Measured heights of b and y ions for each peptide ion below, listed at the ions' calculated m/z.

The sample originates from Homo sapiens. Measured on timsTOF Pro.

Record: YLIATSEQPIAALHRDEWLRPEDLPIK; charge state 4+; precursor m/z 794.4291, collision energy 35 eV
m/z 1357.717 (9) [y23++] / m/z 1199.156 (40) [y20++] / m/z 1135.126 (18) [y19++] / m/z 967.557 (56) [y8] / m/z 954.994 (23) [b17++] /
m/z 906.457 (33) [b8] / m/z 698.385 (27) [y11++] / m/z 649.356 (21) [b6] / m/z 585.361 (40) [y5] / m/z 562.324 (14) [b5] /
m/z 484.282 (36) [y8++] / m/z 470.334 (17) [y4] / m/z 461.276 (38) [b4] / m/z 390.239 (83) [b3] / m/z 357.250 (32) [y3] /
m/z 277.155 (100) [b2]

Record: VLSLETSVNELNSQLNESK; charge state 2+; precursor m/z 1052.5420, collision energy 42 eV
m/z 1627.854 (10) [b15] / m/z 1562.766 (19) [y14] / m/z 1514.770 (21) [b14] / m/z 1461.718 (22) [y13] / m/z 1374.686 (35) [y12] /
m/z 1299.679 (19) [b12] / m/z 1275.618 (45) [y11] / m/z 1185.636 (44) [b11] / m/z 1161.575 (35) [y10] / m/z 1072.552 (31) [b10] /
m/z 1032.532 (9) [y9] / m/z 943.509 (19) [b9] / m/z 919.448 (37) [y8] / m/z 829.467 (42) [b8] / m/z 805.405 (68) [y7] /
m/z 730.398 (50) [b7] / m/z 718.373 (41) [y6] / m/z 643.366 (32) [b6] / m/z 590.314 (59) [y5] / m/z 542.318 (63) [b5] /
m/z 477.230 (100) [y4] / m/z 413.276 (46) [b4] / m/z 363.187 (40) [y3] / m/z 300.192 (48) [b3]

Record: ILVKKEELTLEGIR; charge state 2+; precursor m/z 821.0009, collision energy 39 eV
m/z 1414.826 (75) [y12] / m/z 1315.758 (62) [y11] / m/z 1187.663 (100) [y10] / m/z 1059.568 (88) [y9] / m/z 930.525 (88) [y8] /
m/z 840.519 (44) [b7] / m/z 801.483 (100) [y7] / m/z 582.434 (62) [b5] / m/z 454.339 (48) [b4] / m/z 345.224 (90) [y3] /
m/z 326.244 (85) [b3]

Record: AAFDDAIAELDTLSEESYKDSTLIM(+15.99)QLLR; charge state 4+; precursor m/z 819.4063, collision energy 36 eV
m/z 1286.147 (62) [y22++] / m/z 1090.629 (14) [y9] / m/z 964.985 (72) [y16++] / m/z 904.405 (72) [b9] / m/z 902.549 (29) [y7] /
m/z 775.362 (58) [b8] / m/z 704.325 (75) [b7] / m/z 676.381 (38) [y5] / m/z 591.241 (67) [b6] / m/z 529.346 (62) [y4] /
m/z 405.177 (46) [b4] / m/z 395.236 (100) [y6++]

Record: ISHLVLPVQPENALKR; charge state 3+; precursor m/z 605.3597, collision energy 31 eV
m/z 1363.806 (46) [y12] / m/z 1054.600 (9) [y9] / m/z 987.599 (47) [b9] / m/z 955.532 (36) [y8] / m/z 827.473 (100) [y7] /
m/z 760.472 (51) [b7] / m/z 730.421 (77) [y6] / m/z 663.419 (43) [b6] / m/z 632.872 (39) [y11++] / m/z 607.351 (55) [b11++] /
m/z 601.378 (36) [y5] / m/z 576.330 (61) [y10++] / m/z 550.335 (62) [b5] / m/z 478.270 (10) [y8++] / m/z 451.266 (35) [b4] /
m/z 416.298 (21) [y3] / m/z 414.240 (69) [y7++] / m/z 380.739 (23) [b7++] / m/z 338.182 (57) [b3]

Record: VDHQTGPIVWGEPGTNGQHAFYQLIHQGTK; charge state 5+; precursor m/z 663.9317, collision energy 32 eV
m/z 1442.754 (12) [y12] / m/z 1234.658 (53) [y10] / m/z 1133.574 (34) [b10] / m/z 1092.035 (76) [y20++] / m/z 1087.589 (92) [y9] /
m/z 1063.524 (46) [y19++] / m/z 999.003 (86) [y18++] / m/z 950.477 (72) [y17++] / m/z 947.495 (100) [b9] / m/z 924.526 (54) [y8] /
m/z 921.966 (93) [y16++] / m/z 848.426 (43) [b8] / m/z 796.468 (12) [y7] / m/z 737.360 (12) [b14++] / m/z 735.342 (88) [b7] /
m/z 683.383 (72) [y6] / m/z 638.289 (93) [b6] / m/z 595.801 (91) [b11++] / m/z 581.268 (45) [b5] / m/z 570.299 (61) [y5] /
m/z 480.220 (57) [b4] / m/z 474.251 (34) [b9++] / m/z 433.241 (24) [y4] / m/z 424.717 (70) [b8++] / m/z 368.175 (92) [b7++] /
m/z 352.162 (66) [b3] / m/z 342.195 (82) [y6++] / m/z 305.182 (57) [y3]

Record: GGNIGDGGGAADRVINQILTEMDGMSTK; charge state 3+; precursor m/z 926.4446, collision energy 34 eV
m/z 1424.688 (100) [b16] / m/z 1353.639 (50) [y12] / m/z 1225.580 (45) [y11] / m/z 1218.578 (16) [y24++] / m/z 1112.496 (79) [y10] /
m/z 1005.006 (90) [b21++] / m/z 999.412 (52) [y9] / m/z 776.877 (41) [b17++] / m/z 756.327 (38) [b10] / m/z 342.177 (81) [b4]

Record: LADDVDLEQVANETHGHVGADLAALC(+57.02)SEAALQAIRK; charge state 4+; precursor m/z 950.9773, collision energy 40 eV
m/z 1412.654 (20) [b13] / m/z 1401.719 (28) [y27++] / m/z 1359.741 (18) [y12] / m/z 1259.645 (8) [y24++] / m/z 1246.657 (34) [y11] /
m/z 1221.580 (7) [b24++] / m/z 1169.568 (20) [b11] / m/z 1144.600 (31) [y22++] / m/z 1098.531 (51) [b10] / m/z 1086.627 (44) [y10] /
m/z 1076.071 (28) [y21++] / m/z 999.595 (10) [y9] / m/z 999.463 (8) [b9] / m/z 979.030 (31) [y19++] / m/z 929.496 (17) [y18++] /
m/z 900.985 (32) [y17++] / m/z 871.404 (81) [b8] / m/z 870.552 (62) [y8] / m/z 807.953 (30) [y15++] / m/z 799.515 (40) [y7] /
m/z 742.362 (54) [b7] / m/z 728.478 (50) [y6] / m/z 629.278 (25) [b6] / m/z 615.394 (31) [y5] / m/z 543.817 (55) [y10++] /
m/z 514.251 (100) [b5] / m/z 487.335 (9) [y4] / m/z 416.298 (72) [y3] / m/z 415.182 (46) [b4] / m/z 300.155 (31) [b3]

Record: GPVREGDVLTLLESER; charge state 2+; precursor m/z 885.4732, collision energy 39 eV
m/z 1595.828 (65) [b15] / m/z 1360.695 (48) [y12] / m/z 1059.604 (46) [y9] / m/z 923.495 (37) [b9] / m/z 711.342 (100) [b7] /
m/z 633.320 (37) [y5] / m/z 391.194 (87) [y3]